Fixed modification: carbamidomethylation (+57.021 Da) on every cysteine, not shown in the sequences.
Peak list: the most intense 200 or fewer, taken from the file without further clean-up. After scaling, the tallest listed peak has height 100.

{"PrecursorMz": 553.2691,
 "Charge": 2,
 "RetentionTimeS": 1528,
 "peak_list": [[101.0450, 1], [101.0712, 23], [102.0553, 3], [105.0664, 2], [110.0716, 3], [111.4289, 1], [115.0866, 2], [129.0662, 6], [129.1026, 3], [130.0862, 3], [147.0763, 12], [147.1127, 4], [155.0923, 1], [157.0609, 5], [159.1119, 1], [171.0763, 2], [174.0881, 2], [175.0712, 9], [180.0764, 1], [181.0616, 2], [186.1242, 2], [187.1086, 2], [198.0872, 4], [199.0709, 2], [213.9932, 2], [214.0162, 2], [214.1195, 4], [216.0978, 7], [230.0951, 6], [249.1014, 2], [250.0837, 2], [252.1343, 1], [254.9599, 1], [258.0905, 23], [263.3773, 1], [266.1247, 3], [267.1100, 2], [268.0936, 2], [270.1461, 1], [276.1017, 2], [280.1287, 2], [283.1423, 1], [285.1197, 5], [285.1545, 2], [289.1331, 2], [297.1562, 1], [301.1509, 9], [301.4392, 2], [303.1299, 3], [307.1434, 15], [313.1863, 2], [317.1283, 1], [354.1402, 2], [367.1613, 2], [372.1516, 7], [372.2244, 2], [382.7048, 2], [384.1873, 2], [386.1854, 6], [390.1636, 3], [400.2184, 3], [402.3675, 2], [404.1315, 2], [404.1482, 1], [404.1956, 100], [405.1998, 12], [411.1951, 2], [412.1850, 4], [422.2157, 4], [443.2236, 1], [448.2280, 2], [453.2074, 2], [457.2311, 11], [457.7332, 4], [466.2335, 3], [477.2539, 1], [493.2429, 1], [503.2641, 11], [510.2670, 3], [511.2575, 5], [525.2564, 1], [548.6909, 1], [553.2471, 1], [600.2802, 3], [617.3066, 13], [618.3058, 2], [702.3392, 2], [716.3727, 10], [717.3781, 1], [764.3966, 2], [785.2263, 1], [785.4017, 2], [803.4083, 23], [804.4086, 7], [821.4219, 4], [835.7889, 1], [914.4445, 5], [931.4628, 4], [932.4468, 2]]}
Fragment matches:
mz,ion
404.1956,y3+
803.4083,y7+
101.0712,immonium Q
258.0905,int PC
307.1434,y2+
617.3066,y5+
405.1998,y3+ M+1
147.0763,a2+
503.2641,y4+
457.2311,y8-H2O++
716.3727,y6+
301.1509,int SVN
175.0712,b2+
372.1516,b4-H2O+
216.0978,int SQ
804.4086,y7+ M+1
230.0951,int PC-CO
386.1854,y3-H2O+
157.0609,b2-H2O+
914.4445,y8-NH3+
285.1197,b3-H2O+
198.0872,int SQ-H2O
214.1195,int VN
147.1127,y1+
457.7332,y8-H2O++ M+1
931.4628,y8+
400.2184,int SVNV
129.1026,y1-H2O+
130.0862,y1-NH3+
390.1636,b4+
600.2802,y5-NH3+
303.1299,b3+
466.2335,y8++
289.1331,y2-H2O+
186.1242,int VN-CO
618.3058,y5+ M+1
313.1863,int VNV
187.1086,int SV
702.3392,b7+
785.4017,y7-H2O+
159.1119,int SV-CO
283.1423,int SVN-H2O
717.3781,y6+ M+1
Assignment: SSQSVNVPCK (confident)
Modifications: only the fixed ones
Monoisotopic mass: 1104.5234 Da
Error: +0.3 ppm
Backbone bonds with an ion: 8 of 9
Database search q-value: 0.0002

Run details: Source organism: Sus scrofa domesticus. Peptides were produced with trypsin as the protease. Instrument: Q Exactive HF; fragmentation: HCD.